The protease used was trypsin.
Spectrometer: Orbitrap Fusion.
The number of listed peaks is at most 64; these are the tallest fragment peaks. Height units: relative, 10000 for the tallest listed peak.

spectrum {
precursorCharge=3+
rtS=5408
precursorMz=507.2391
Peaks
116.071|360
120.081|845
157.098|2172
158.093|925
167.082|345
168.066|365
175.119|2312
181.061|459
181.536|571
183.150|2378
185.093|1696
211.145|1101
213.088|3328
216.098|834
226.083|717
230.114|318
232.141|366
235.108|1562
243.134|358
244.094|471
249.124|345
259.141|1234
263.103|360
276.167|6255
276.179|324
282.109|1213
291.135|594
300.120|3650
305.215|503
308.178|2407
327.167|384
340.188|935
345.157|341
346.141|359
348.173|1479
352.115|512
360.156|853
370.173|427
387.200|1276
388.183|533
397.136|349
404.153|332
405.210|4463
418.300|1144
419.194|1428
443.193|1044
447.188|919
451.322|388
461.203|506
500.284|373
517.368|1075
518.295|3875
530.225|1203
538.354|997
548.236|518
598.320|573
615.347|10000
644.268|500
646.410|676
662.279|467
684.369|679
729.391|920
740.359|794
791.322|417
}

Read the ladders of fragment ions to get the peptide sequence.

The 3+ precursor ion, m/z 507.2391, has neutral mass 1518.695 Da.

Starting from water plus a proton (19.018), the y series reads from the C-terminus:
y1 175.119: +156.101 = R
y2 276.167: +101.048 = T
y3 405.210: +129.043 = E
y4 518.295: +113.085 = L/I
y5 615.347: +97.052 = P
y6 729.391: +114.044 = N
Last y ion to MH+: 790.31 = an open gap

b series, read from the N-terminus, starting from a proton (1.007):
b2 185.093: +184.086 = tentatively P + S, order unknown
b3 300.120: +115.027 = D
b4 447.188: +147.068 = F
b5 548.236: +101.048 = T
b6 662.279: +114.043 = N
b7 791.322: +129.043 = E

Putting the steps together: <184.086>DFTNENPLETR. This is not a full sequence. Each L may be isoleucine.

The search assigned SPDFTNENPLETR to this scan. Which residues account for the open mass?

- SP: calculated 184.085, observed 184.086
Calculated mass 1518.695 Da; observed 1518.695 Da.

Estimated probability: 0.99
Assigned peaks: 120.081 is imm. F; 157.098 is a2; 158.093 is y1-NH3; 167.082 is b2-H2O; 175.119 is y1; 183.150 is internal-PL-CO; 185.093 is b2; 211.145 is internal-PL; 213.088 is internal-PD; 216.098 is internal-TN; 226.083 is internal-NE-H2O; 235.108 is internal-DF-CO; 243.134 is internal-LE; 244.094 is internal-NE; 249.124 is internal-FT; 259.141 is y2-NH3; 263.103 is internal-DF; 276.167 is y2; 282.109 is b3-H2O; 300.120 is b3; 308.178 is y5(2+); 340.188 is internal-PLE; 360.156 is internal-PDF; 387.200 is y3-H2O; 388.183 is y3-NH3; 405.210 is y3; 419.194 is a4; 447.188 is b4; 461.203 is internal-PDFT; 500.284 is y4-H2O; 518.295 is y4; 530.225 is b5-H2O; 548.236 is b5; 598.320 is y5-NH3; 615.347 is y5; 644.268 is b6-H2O; 662.279 is b6; 729.391 is y6; 791.322 is b7